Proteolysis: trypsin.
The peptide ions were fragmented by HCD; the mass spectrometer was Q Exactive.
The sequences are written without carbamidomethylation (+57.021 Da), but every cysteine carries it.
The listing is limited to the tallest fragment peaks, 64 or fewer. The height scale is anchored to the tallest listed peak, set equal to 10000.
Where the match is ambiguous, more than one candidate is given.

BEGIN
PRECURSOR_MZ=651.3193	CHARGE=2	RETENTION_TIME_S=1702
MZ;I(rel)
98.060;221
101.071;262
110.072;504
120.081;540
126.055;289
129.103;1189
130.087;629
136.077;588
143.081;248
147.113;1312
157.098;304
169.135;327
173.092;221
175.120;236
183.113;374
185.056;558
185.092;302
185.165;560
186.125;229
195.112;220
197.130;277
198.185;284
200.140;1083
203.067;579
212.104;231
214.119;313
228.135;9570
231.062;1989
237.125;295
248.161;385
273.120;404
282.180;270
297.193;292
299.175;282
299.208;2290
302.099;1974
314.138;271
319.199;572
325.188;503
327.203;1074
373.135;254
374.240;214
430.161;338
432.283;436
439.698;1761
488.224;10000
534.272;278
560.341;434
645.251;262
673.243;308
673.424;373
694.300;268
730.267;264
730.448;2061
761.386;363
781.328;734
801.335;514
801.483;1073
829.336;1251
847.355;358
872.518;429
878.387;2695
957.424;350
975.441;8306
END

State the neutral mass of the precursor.
That works out to 1300.624 Da: (m/z − 1.00728) × 2.

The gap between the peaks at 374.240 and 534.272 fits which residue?
Taking the difference yields 160.032, in agreement with cysteine (C) with carbamidomethylation, residue mass 160.031.

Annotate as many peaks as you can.
488.22 y9 2+ | 228.14 b3 | 975.44 y9 | 878.39 y8 | 299.21 a4 | 439.70 y8 2+ | 147.11 y1 | 129.10 y1-H2O | 200.14 a3 | 327.20 b4 | 781.33 y7 | 130.09 y1-NH3 | 957.42 y9-H2O | 169.14 int VP-CO | 673.24 int PPSCCA | 157.10 int GV | 185.09 int PS | 534.27 y5 | 197.13 int VP | 694.30 y6 | 195.11 int PP | 374.24 y4

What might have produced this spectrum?
- GGLVPPSCCAGVK (99%)

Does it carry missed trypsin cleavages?
Count: 0.

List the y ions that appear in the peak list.
y1, y4, y5, y6, y7, y8 and y9.